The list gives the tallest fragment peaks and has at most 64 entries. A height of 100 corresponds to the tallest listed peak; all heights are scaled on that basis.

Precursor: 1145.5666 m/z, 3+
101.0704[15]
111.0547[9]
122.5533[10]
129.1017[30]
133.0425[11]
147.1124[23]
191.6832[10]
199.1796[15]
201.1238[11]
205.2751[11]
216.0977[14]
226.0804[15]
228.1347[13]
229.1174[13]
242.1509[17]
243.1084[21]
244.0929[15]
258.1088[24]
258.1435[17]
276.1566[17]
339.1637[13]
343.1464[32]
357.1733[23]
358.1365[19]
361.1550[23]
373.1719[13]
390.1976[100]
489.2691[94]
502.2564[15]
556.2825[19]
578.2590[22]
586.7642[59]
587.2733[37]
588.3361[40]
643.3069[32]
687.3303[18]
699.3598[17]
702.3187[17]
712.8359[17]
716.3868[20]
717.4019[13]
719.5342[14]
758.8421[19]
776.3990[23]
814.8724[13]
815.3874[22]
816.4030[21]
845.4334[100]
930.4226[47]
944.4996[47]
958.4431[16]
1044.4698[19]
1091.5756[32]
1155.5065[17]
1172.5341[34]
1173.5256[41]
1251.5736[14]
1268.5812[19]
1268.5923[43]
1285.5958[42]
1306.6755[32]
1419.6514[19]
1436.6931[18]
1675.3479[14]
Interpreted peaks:
imm Q 101.07
y1-H2O 129.10
imm C(cam) 133.04
y1 147.11
SI internal 201.12
NT internal 216.10
QV internal 228.13
VE internal 229.12
QI internal 242.15
NQ internal 243.11
QD internal 244.09
QE internal 258.11
y2-H2O 258.14
y2 276.16
VEQ-H2O internal 339.16
VEQ internal 357.17
NQD internal 358.14
IC[Carbamidomethyl]S internal 361.16
y3-NH3 373.17
y3 390.20
y4 489.27
b5 502.26
b6-NH3 556.28
b11-NH3 2+ 578.26
b11 2+ 586.76
y5 588.34
b12 2+ 643.31
b7 687.33
y6-NH3 699.36
y6 716.39
b15-NH3 2+ 814.87
b8 815.39
y7 845.43
b9 930.42
y8 944.50
b10 1044.47
y9 1091.58
b11-NH3 1155.51
b11 1172.53
b12-NH3 1268.58
b12 1285.60
y11 1306.68
Peptide: KATSNANQDNQIC[Carbamidomethyl]SILLQENTFVEQVVNEK
Posterior probability: 99%
Other possibilities: none in contention
Error: -0.1 ppm

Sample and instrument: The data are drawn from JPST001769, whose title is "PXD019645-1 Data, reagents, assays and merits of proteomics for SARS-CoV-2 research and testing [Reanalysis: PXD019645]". Protease: trypsin. The instrument in this experiment was Orbitrap Fusion Lumos.